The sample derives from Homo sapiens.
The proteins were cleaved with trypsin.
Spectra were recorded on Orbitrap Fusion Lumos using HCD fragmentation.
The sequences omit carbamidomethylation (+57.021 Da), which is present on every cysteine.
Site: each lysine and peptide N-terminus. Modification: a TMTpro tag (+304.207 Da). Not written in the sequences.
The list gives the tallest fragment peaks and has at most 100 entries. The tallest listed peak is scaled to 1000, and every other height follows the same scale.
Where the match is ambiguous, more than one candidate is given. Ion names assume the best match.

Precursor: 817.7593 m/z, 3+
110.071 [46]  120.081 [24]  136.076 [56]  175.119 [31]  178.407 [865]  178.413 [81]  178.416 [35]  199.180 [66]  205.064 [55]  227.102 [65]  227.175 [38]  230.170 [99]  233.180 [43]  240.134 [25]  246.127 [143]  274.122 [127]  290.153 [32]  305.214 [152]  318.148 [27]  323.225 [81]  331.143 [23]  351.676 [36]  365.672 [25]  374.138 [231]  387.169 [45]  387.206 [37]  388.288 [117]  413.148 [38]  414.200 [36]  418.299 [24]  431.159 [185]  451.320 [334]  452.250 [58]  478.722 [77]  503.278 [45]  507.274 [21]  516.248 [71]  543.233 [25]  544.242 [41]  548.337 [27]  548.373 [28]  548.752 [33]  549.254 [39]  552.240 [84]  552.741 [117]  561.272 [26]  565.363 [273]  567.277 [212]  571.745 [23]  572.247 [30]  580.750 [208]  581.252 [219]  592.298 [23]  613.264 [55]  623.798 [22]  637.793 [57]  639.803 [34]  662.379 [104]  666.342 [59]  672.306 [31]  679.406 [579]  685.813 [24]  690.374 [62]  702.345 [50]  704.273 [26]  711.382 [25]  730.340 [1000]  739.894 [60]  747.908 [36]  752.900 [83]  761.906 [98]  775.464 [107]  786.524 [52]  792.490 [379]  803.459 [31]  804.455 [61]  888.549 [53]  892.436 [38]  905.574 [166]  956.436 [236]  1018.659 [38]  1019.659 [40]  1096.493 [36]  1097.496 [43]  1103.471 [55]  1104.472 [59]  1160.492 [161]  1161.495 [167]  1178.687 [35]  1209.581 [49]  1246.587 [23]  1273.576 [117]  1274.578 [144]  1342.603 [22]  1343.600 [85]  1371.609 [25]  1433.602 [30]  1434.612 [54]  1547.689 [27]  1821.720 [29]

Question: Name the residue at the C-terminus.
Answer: K, that is, lysine.

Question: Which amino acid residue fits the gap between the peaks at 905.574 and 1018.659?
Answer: The peaks are 113.085 apart, matching leucine or isoleucine (L/I) with residue mass 113.084.

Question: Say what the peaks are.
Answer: 730.340 b3, 679.406 y3, 792.490 y4, 451.320 y1, 565.363 y2, 956.436 b5, 374.138 internal-PEM[Oxidation], 567.277 b2, 431.159 internal-PEM[Oxidation]G, 1161.495 b7 isotope, 905.574 y5, 1160.492 b7, 305.214 tag ion, 1274.578 b8 isotope, 246.127 internal-LC-CO, 274.122 internal-LC, 1273.576 b8, 775.464 y4-NH3, 662.379 y3-NH3, 199.180 internal-II-CO, 227.102 internal-PE, 666.342 b3-CH4SO, 1104.472 b6 isotope, 452.250 b1, 136.076 imm Y, 205.064 internal-M[Oxidation]G, 1103.471 b6, 888.549 y5-NH3, 702.345 a3, 1209.581 b8-CH4SO, 503.278 b2-CH4SO, 1097.496 b7-CH4SO isotope, 544.242 internal-PEM[Oxidation]GL, 1019.659 y6 isotope, 892.436 b5-CH4SO, 227.175 internal-II, 1018.659 y6, 387.206 internal-LCI, 1096.493 b7-CH4SO, 1178.687 y7, 1433.602 b9, 548.337 y2-NH3, 318.148 internal-M[Oxidation]GL, 704.273 internal-PEM[Oxidation]GLC, 331.143 internal-GLC

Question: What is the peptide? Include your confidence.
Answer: M[Oxidation]DYPEM[Oxidation]GLCIIINNK
Conf.: confident, 99%

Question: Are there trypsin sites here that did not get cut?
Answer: Zero missed sites.

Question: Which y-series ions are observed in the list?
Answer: y1, y2, y3, y4, y5, y6 and y7.